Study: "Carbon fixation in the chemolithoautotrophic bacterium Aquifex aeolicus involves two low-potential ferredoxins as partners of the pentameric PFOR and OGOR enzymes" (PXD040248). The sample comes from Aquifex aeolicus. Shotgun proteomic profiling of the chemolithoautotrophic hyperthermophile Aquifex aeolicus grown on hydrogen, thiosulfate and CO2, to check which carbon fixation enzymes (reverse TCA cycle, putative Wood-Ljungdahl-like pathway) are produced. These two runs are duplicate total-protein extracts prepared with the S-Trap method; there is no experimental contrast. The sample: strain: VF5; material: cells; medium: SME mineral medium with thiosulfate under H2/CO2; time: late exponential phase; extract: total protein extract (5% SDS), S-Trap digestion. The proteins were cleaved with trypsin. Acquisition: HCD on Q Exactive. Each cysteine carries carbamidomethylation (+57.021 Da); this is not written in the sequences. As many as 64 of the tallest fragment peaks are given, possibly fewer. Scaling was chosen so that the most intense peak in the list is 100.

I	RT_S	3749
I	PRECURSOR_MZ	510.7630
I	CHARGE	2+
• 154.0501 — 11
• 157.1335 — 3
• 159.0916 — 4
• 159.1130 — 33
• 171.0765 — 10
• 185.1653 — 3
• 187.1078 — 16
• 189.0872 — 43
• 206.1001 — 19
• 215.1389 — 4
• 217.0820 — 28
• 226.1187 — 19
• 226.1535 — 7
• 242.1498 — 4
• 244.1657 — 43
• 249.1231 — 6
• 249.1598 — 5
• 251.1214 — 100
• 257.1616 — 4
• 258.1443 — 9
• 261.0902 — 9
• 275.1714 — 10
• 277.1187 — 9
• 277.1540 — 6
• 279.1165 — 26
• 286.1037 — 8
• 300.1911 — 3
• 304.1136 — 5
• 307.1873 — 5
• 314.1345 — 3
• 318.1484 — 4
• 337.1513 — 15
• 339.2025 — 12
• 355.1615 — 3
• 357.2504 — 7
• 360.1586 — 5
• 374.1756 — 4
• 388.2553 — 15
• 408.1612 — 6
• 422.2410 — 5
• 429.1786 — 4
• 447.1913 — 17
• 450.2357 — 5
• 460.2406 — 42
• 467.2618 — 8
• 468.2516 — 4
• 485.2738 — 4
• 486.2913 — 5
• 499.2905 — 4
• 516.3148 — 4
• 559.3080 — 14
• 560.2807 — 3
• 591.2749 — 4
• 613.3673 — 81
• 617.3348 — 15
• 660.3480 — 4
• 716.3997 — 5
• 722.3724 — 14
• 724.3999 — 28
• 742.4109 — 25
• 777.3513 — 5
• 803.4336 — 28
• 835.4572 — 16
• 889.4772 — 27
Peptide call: MFEPQIQK (0.99)
Modifications: none | Matched intensity: 43% | Backbone bonds with an ion: 6 of 7 | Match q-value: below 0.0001 | Protein's organism: Aquifex aeolicus | Residues the ladder does not order: Q7-K8
What each peak is: 275.1714 (y2 +QK); 388.2553 (y3 +I); 516.3148 (y4 +Q); 613.3673 (y5 +P); 307.1873 (y5++); 742.4109 (y6 +E); 889.4772 (y7 +F); 279.1165 (b2 +MF); 408.1612 (b3 +E); 257.1616 (y2-H2O); 258.1443 (y2-NH3); 499.2905 (y4-NH3); 724.3999 (y6-H2O); 251.1214 (a2); 337.1513 (internal EPQ-H2O); 339.2025 (internal PQI); 355.1615 (internal EPQ); 467.2618 (internal PQIQ)
Probable second peptide in the scan: SVIYVPSEK, charge 2, m/z 511.28; its peaks: 187.1078 (b2); 300.1911 (b3); 460.2406 (y4); 559.3080 (y5); 722.3724 (y6); 835.4572 (y7)